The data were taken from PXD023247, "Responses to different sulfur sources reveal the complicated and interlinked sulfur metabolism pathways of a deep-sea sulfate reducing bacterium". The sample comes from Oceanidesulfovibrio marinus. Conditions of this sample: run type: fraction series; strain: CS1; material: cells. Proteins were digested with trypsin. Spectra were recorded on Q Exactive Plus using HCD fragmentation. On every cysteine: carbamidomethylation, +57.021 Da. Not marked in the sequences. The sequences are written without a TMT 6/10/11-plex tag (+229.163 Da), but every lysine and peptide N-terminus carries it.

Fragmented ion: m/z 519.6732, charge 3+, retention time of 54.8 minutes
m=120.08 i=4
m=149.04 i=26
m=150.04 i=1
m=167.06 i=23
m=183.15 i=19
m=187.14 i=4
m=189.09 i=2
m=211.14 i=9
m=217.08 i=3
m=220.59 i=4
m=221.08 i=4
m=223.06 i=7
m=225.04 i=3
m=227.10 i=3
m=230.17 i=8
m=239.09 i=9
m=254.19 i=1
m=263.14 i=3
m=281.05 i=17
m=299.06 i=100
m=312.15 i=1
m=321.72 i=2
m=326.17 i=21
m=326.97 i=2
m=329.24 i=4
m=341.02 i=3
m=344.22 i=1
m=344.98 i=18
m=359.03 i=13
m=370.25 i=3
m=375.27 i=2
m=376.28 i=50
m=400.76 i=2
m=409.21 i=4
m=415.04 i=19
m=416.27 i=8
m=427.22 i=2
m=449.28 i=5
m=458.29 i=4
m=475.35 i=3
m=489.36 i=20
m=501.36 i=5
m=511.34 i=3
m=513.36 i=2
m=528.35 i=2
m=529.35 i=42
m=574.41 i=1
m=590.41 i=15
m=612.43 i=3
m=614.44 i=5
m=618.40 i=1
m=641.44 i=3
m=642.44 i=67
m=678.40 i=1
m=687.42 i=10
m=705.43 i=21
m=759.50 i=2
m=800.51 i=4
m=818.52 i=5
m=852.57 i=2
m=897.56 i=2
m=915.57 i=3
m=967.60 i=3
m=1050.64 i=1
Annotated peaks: 376.28 -> y1 +K | 489.36 -> y2 +L | 590.41 -> y3 +T | 705.43 -> y4 +D | 818.52 -> y5 +L | 915.57 -> y6 +P | 458.29 -> y6^2 | 329.24 -> b1 +V | 416.27 -> b2 +S | 529.35 -> b3 +L | 642.44 -> b4 +L | 852.57 -> b6 +PL | 967.60 -> b7 +D | 687.42 -> y4-H2O | 344.22 -> y4-H2O^2 | 800.51 -> y5-H2O | 400.76 -> y5-H2O^2 | 897.56 -> y6-H2O | 449.28 -> y6-H2O^2 | 511.34 -> b3-H2O | 1050.64 -> b8-H2O | 501.36 -> a3 | 614.44 -> a4 | 183.15 -> int. LP-CO | 189.09 -> int. DT-CO | 211.14 -> int. LP | 217.08 -> int. DT | 326.17 -> int. PLD | 427.22 -> int. PLDT | 230.17 -> intact tag
Proposed peptide: VSLLPLDTLK
Probability correct: 0.99
Modifications: only the fixed ones
Calculated mass: 1555.9955 Da
Share of listed intensity explained: 54%
Bond coverage: 9 of 9